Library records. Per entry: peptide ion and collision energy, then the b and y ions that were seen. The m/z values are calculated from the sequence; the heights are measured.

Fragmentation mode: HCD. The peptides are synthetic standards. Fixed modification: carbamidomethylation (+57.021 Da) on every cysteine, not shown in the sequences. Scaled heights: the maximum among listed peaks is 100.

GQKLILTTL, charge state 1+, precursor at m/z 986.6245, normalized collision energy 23
314.18 [6] = b3, 427.27 [33] = b4, 540.35 [87] = b5, 653.43 [100] = b6, 673.45 [8] = y6,
754.48 [93] = b7, 801.54 [11] = y7, 855.53 [87] = b8

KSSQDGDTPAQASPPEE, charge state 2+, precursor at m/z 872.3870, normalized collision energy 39
148.06 [1] = y1, 216.13 [1] = b2, 277.10 [4] = y2, 303.17 [1] = b3, 374.16 [52] = y3,
410.18 [1] = b8^2, 431.22 [1] = b4, 458.70 [1] = b9^2, 471.21 [100] = y4, 494.22 [1] = b10^2,
546.25 [4] = b5, 558.24 [2] = y5, 593.77 [1] = b12^2, 603.27 [1] = b6, 629.28 [1] = y6,
718.30 [6] = b7, 757.34 [1] = y7, 819.35 [6] = b8, 916.40 [1] = b9, 987.44 [3] = b10,
1115.50 [1] = b11, 1186.53 [1] = b12, 1273.57 [1] = b13

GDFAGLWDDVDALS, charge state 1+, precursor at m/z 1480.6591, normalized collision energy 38
173.06 [11] = b2, 320.12 [100] = b3, 391.16 [57] = b4, 448.18 [79] = b5, 561.27 [43] = b6,
747.35 [25] = b7

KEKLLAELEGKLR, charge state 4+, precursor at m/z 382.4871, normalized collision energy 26
144.61 [1] = y2^2, 175.12 [9] = y1, 208.65 [3] = y3^2, 237.16 [70] = y4^2, 239.15 [1] = y6^3,
250.17 [3] = b4^2, 258.14 [4] = b2, 288.20 [38] = y2, 301.68 [4] = y5^2, 305.85 [3] = y8^3,
306.71 [6] = b5^2, 342.23 [1] = b6^2, 343.54 [5] = y9^3, 358.23 [33] = y6^2, 381.24 [1] = y10^3,
386.24 [6] = b3, 406.75 [3] = b7^2, 416.30 [5] = y3, 422.75 [30] = y7^2, 423.93 [4] = y11^3,
458.27 [100] = y8^2, 463.29 [4] = b8^2, 466.95 [11] = y12^3, 473.32 [33] = y4, 499.32 [6] = b4,
514.81 [22] = y9^2, 527.81 [2] = b9^2, 556.32 [1] = b10^2, 571.35 [8] = y10^2, 602.36 [18] = y5,
612.41 [1] = b5, 683.45 [1] = b6, 715.45 [12] = y6, 812.49 [2] = b7, 844.49 [2] = y7,
915.53 [2] = y8, 925.57 [1] = b8

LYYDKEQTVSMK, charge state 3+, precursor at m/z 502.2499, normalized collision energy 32
147.11 [40] = y1, 277.15 [21] = b2, 278.15 [19] = y2, 347.18 [2] = y6^2, 365.19 [48] = y3,
440.22 [5] = b3, 464.25 [11] = y4, 475.75 [48] = y8^2, 533.27 [45] = y9^2, 565.30 [19] = y5,
614.80 [100] = y10^2, 693.36 [29] = y6, 696.33 [47] = y11^2, 822.40 [54] = y7, 950.50 [22] = y8,
1065.52 [26] = y9

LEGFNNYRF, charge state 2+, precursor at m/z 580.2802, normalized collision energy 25
166.09 [2] = y1, 243.13 [37] = b2, 300.15 [8] = y4^2, 300.16 [8] = b3, 322.19 [5] = y2,
357.17 [1] = y5^2, 430.71 [1] = y6^2, 447.22 [2] = b4, 459.22 [2] = y7^2, 485.25 [6] = y3,
497.74 [3] = b8^2, 523.74 [5] = y8^2, 561.27 [1] = b5, 599.29 [7] = y4, 675.31 [1] = b6,
713.34 [22] = y5, 838.37 [1] = b7, 860.40 [8] = y6, 917.43 [100] = y7, 994.47 [1] = b8,
1046.47 [19] = y8

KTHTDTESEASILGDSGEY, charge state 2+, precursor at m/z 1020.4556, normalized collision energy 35
182.08 [84] = y1, 468.26 [25] = b4, 515.23 [19] = b9^2, 550.75 [50] = b10^2, 583.28 [36] = b5,
594.26 [87] = b11^2, 627.23 [25] = y6, 650.80 [31] = b12^2, 740.31 [59] = y7, 813.37 [41] = b7,
900.41 [21] = b8, 1011.46 [27] = y10, 1029.45 [38] = b9, 1100.49 [44] = b10, 1187.52 [100] = b11,
1300.60 [51] = b12

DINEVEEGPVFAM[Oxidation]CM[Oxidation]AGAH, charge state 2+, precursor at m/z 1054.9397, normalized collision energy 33
156.08 [41] = y1, 229.12 [38] = b2, 343.16 [94] = b3, 355.17 [9] = y4, 472.20 [100] = b4,
502.21 [10] = y5, 571.27 [14] = b5, 612.25 [4] = y11^2, 662.24 [15] = y6, 700.31 [8] = b6,
809.27 [14] = y7, 880.31 [20] = y8, 886.38 [3] = b8, 1027.38 [14] = y9, 1223.50 [10] = y11,
1280.52 [9] = y12

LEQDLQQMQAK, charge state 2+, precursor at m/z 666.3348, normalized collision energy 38
147.11 [48] = y1, 218.15 [82] = y2, 243.13 [73] = b2, 346.21 [57] = y3, 371.19 [13] = b3,
477.25 [100] = y4, 486.22 [21] = b4, 605.31 [61] = y5, 733.37 [42] = y6, 846.45 [44] = y7,
961.48 [37] = y8, 1089.54 [12] = y9, 1218.58 [2] = y10

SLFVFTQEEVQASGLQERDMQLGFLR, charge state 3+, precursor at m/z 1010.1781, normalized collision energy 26
175.12 [20] = y1, 201.12 [58] = b2, 348.19 [100] = b3, 447.26 [41] = b4, 594.33 [7] = b5,
781.91 [11] = y13^2, 825.43 [8] = y14^2, 860.94 [20] = y15^2, 864.48 [11] = y7, 924.97 [32] = y16^2,
952.48 [7] = b8, 974.51 [38] = y17^2, 979.50 [18] = y8, 1039.03 [17] = y18^2, 1103.55 [39] = y19^2,
1167.58 [31] = y20^2, 1218.10 [56] = y21^2, 1291.64 [73] = y22^2, 1308.65 [7] = b11, 1341.17 [16] = y23^2

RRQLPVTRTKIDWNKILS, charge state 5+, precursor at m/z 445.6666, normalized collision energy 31
106.05 [62] = y1, 157.11 [3] = b2^2, 219.13 [23] = y2, 221.14 [5] = b3^2, 277.68 [13] = b4^2,
336.55 [4] = b8^3, 370.23 [4] = b9^3, 375.74 [3] = b6^2, 412.93 [31] = b10^3, 450.62 [15] = b11^3,
460.31 [6] = y4, 488.96 [94] = b12^3, 550.99 [33] = b13^3, 589.00 [100] = b14^3, 595.35 [21] = y15^3,
631.70 [46] = b15^3, 669.40 [9] = b16^3, 732.94 [13] = b12^2, 825.98 [5] = b13^2, 883.00 [7] = b14^2

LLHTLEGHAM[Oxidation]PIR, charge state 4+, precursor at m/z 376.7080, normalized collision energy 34
175.12 [51] = y1, 182.62 [1] = b3^2, 193.13 [4] = y3^2, 233.14 [2] = b4^2, 266.65 [1] = y4^2,
288.20 [5] = y2, 301.17 [1] = b8^3, 364.23 [14] = b3, 370.70 [22] = y6^2, 385.26 [100] = y3,
399.21 [57] = y7^2, 426.55 [18] = y11^3, 463.73 [15] = y8^2, 465.28 [6] = b4, 532.29 [22] = y4,
570.80 [20] = y10^2, 603.33 [40] = y5, 639.32 [1] = y11^2, 740.39 [4] = y6, 764.43 [2] = b7,
797.41 [11] = y7, 926.45 [10] = y8, 1039.54 [1] = y9